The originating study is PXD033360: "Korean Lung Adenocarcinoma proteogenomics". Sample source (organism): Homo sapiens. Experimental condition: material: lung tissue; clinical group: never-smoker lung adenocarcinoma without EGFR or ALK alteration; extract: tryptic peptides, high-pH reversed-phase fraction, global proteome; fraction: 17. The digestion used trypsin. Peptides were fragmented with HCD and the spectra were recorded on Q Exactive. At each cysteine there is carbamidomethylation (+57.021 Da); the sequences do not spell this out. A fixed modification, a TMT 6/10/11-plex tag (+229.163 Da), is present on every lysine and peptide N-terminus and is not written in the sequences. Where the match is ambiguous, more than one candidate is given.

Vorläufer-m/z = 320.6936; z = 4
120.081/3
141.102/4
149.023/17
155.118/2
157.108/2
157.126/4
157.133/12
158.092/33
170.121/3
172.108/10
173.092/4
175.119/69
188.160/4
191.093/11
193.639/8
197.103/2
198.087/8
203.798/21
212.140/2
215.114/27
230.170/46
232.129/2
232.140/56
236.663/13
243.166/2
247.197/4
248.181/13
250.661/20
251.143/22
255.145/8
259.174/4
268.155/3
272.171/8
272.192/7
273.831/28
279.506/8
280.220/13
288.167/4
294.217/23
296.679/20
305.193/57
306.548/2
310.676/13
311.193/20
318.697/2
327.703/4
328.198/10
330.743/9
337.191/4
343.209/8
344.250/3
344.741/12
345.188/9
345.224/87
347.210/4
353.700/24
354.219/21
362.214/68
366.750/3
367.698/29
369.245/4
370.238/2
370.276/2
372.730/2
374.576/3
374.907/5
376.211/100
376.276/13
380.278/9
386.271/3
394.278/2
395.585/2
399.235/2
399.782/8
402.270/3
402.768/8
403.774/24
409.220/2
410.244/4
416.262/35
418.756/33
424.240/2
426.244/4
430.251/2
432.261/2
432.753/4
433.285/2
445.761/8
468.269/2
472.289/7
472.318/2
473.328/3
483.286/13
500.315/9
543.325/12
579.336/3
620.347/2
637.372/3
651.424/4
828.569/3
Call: RNHNLALGR - very strong, 99%
Molecular formula: C51[13C]4H95N20[15N]O14; Monoisotopic mass: 1278.7472 Da; Error: -1.5 ppm; Backbone bonds with an ion: 8 of 8; From protein: DNA repair protein RAD50 (RAD50, Q92878)
Ion assignments:
ion	m/z
b4(2+)	376.211
y3	345.224
y1	175.119
y2	232.140
tag ion	230.170
y4	416.262
y1-NH3	158.092
b4-NH3(2+)	367.698
y2-NH3	215.114
b4(3+)	251.143
b2(2+)	250.661
b2-NH3	483.286
b3-NH3(2+)	310.676
y3-NH3	328.198
b2	500.315
b1(2+)	193.639
b5(2+)	432.753
b1	386.271
b3	637.372
b3-NH3	620.347
b5-NH3(2+)	424.240
a2	472.318
y4-NH3	399.235
b6(2+)	468.269
y1-H2O	157.108